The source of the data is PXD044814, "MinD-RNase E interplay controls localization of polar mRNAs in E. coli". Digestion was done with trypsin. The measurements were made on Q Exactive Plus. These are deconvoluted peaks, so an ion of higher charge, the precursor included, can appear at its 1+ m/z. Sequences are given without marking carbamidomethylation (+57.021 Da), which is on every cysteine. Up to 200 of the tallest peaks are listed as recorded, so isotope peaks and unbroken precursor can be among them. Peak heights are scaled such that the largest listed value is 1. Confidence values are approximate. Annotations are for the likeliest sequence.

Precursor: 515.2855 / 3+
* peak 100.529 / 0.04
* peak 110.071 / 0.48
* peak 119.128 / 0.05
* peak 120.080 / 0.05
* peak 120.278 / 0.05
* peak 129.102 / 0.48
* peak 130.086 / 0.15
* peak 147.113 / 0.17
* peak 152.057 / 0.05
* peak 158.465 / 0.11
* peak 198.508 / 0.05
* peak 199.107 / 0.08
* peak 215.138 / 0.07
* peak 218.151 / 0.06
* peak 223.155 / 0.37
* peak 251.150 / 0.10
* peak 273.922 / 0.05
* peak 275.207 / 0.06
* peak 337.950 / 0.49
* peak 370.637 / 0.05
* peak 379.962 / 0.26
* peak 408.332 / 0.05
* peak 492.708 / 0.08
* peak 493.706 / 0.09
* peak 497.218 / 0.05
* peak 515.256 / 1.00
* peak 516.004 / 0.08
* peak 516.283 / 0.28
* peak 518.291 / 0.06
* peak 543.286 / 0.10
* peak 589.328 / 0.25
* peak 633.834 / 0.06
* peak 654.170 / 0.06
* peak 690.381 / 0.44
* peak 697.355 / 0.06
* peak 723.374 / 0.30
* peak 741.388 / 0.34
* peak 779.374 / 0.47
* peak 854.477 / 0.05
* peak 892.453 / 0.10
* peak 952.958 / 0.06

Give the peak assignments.
y_1 at 147.113; y_2 at 275.207; y_4 at 518.291; y_5 at 589.328; y_6 at 690.381; b_5 at 543.286; b_7 at 741.388; b_8 at 854.477; y_1-H2O at 129.102; y_1-NH3 at 130.086; b_7-H2O at 723.374

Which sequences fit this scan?
SGERLPTLTADQKK (confidence 99%)

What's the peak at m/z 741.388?
The peak at m/z 741.388 is the ion b_7, which here means the first 7 residues (SGERLPT), charge 1+.